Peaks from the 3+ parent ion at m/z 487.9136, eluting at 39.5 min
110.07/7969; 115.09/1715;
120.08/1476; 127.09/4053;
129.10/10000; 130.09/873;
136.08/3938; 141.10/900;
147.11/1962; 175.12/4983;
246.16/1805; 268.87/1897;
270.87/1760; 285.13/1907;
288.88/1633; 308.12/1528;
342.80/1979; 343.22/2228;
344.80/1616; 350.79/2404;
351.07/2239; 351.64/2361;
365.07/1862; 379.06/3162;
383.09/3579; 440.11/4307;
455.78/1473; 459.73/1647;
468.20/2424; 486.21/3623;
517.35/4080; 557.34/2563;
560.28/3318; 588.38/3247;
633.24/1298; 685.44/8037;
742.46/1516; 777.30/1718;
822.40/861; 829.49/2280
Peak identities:
147.11	y1 +K
517.35	y4 +TLR
588.38	y5 +A
685.44	y6 +P
343.22	y6^2
742.46	y7 +G
829.49	y8 +S
285.13	b2 +HF
486.21	b4 +NS
633.24	b5 +M[+15.9949]
777.30	b7 +SG
129.10	y1-H2O
130.09	y1-NH3
468.20	b4-H2O
308.12	b5-H2O^2
351.64	b6-H2O^2
110.07	immonium H
120.08	immonium F
Interpretation: HFNSM[+15.9949]SGPATLRK - very strong
Modified residues: oxidation on M5 | Elemental formula: C62H100N20O19S | Share of listed intensity explained: 52% | Bond coverage: 8 of 12 | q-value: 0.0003 | Organism: Homo sapiens | Neutral mass: 1460.719 Da | Order taken from the database: H1-F2, N3-S4, T10-R12

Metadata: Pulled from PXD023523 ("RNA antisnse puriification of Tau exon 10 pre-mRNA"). The sample was taken from Homo sapiens. Sample conditions: strain: SH-SY5Y; material: cells; genotype: stably expressing Tau minigene; treatment: Tau minigene pre-mRNA probe pull-down; extract: RNA antisense purification after UV crosslinking. Digestion protease: trypsin. Mass spectrometer Q Exactive HF, fragmentation HCD.